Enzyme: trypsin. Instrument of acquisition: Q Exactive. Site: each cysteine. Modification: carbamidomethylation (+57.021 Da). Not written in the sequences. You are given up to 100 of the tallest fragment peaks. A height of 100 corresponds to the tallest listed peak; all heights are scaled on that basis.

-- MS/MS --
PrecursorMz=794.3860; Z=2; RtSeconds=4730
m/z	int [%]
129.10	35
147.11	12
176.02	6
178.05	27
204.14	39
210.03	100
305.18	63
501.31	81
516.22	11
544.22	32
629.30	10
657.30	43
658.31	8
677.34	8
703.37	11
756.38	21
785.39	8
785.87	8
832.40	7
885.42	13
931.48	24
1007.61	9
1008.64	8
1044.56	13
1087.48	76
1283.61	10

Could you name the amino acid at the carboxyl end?
K, lysine.

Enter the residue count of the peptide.
Residues: 15.

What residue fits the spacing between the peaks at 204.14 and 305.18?
Observed 101.04, residue mass 101.05, matched to threonine (T).

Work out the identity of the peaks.
147.11 → y1
204.14 → y2
305.18 → y3
501.31 → y5
703.37 → y7
832.40 → y8
931.48 → y9
1044.56 → y10
677.34 → y13++
544.22 → b5
657.30 → b6
756.38 → b7
885.42 → b8
1087.48 → b10
1283.61 → b12
129.10 → y1-H2O
516.22 → a5
629.30 → a6
785.39 → precursor-H2O++
785.87 → precursor-NH3++

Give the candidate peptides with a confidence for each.
SFGDHLVESDPVTGK
Confidence: 99%

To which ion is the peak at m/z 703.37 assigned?
Peak m/z 703.37 -> y7: the last 7 residues (SDPVTGK), charge 1+.

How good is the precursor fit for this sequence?
We calculate m/z 794.3861, so the error is -0.1 ppm.

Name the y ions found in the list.
y1, y2, y3, y5, y7, y8, y9, y10 and y13.